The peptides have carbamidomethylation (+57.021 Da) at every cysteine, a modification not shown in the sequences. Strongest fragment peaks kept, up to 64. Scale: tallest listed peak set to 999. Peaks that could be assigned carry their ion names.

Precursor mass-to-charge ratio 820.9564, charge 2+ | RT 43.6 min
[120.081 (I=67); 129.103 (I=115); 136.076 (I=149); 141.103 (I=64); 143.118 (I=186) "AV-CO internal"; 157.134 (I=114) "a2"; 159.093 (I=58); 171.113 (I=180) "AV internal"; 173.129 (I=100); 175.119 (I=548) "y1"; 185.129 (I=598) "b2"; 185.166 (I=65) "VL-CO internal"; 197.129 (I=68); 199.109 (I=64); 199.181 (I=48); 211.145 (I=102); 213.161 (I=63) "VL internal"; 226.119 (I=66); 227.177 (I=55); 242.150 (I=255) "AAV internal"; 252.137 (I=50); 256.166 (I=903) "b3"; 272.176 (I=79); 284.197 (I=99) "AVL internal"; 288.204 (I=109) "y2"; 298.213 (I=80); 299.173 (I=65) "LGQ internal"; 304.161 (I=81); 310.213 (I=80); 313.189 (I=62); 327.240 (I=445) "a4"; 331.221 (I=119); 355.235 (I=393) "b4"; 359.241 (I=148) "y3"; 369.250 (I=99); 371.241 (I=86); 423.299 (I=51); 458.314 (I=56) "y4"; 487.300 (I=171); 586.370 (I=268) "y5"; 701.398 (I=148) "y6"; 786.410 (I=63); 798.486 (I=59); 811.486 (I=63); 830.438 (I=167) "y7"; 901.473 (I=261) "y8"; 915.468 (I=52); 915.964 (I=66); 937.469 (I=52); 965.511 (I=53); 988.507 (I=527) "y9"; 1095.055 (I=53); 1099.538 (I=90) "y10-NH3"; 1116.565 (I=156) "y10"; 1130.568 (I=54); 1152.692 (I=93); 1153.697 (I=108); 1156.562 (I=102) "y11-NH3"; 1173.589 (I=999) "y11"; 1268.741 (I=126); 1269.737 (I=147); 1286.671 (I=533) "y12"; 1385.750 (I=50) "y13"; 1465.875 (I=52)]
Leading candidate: LAAVLGQSAEDQVAIR [firm, 99%]
Modified residues: none
Elemental formula: C70H121N21O24
Calculated mass: 1639.8893 Da
Precursor mass error: +5.4 ppm
Share of listed intensity explained: 72%
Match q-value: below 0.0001

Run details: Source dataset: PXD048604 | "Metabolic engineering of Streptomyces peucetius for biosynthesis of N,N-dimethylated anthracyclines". Sample organism: Streptomyces peucetius subsp. caesius. enzyme=trypsin. These are HCD spectra acquired on Q Exactive HF.